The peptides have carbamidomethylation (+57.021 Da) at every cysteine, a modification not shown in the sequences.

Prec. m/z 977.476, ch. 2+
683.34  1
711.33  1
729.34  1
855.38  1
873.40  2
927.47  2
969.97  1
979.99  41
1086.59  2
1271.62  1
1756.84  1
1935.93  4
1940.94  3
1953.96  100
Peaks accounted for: 683.34 is b7, 1271.62 is y10, 1953.96 is precursor
Possible identities:
1. TPQDAGIWQDSQIEPLR | toss-up

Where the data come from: Sample: Periconia digitata. Conditions of this sample: strain: Y3 (CNCM I-4278); material: mycelium. Proteins were digested with trypsin. The instrument was timsTOF Pro.